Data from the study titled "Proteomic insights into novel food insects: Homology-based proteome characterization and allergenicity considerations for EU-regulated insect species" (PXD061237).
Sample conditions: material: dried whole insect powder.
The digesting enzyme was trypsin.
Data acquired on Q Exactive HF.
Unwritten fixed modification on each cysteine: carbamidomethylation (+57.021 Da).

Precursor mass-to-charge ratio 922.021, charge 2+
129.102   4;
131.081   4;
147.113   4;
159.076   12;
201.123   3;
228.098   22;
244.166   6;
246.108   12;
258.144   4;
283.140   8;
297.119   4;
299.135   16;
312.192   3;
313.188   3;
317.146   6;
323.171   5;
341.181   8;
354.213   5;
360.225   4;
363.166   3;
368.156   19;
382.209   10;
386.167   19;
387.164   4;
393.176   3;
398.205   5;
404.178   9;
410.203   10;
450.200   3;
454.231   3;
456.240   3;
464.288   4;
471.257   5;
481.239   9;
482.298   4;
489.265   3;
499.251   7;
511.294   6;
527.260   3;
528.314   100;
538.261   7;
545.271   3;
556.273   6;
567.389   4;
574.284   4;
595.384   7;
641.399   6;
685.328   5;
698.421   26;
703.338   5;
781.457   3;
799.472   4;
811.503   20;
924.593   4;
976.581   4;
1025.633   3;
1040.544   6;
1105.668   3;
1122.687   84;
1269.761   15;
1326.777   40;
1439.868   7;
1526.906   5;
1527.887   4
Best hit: SASASIGFPTILGLPANVK
Estimated confidence: secure
PTMs: none; Explained intensity: 77%; Cleavages seen: 15 of 18; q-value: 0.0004; Source protein: Vitellogenin A (VgA, A0A1L5LBJ0); Residues: 416-434; Peptide ends: one end was not made by the enzyme
Annotated peaks: 129.102: y1-H2O | 131.081: a2 | 147.113: y1 | 159.076: b2 | 201.123: internal SI | 228.098: b3-H2O | 246.108: b3 | 258.144: internal SIG | 283.140: internal PAN | 299.135: b4-H2O | 312.192: internal PTI | 317.146: b4 | 360.225: y3 | 382.209: internal PANV | 386.167: b5-H2O | 404.178: b5 | 482.298: internal PTILG | 499.251: b6-H2O | 511.294: y5-NH3 | 528.314: y5 | 556.273: b7-H2O | 574.284: b7 | 595.384: internal PTILGL | 641.399: y6 | 698.421: y7 | 703.338: b8-H2O | 799.472: y16++ | 811.503: y8 | 924.593: y9 | 1025.633: y10 | 1105.668: y11-NH3 | 1122.687: y11 | 1269.761: y12 | 1326.777: y13 | 1439.868: y14 | 1526.906: y15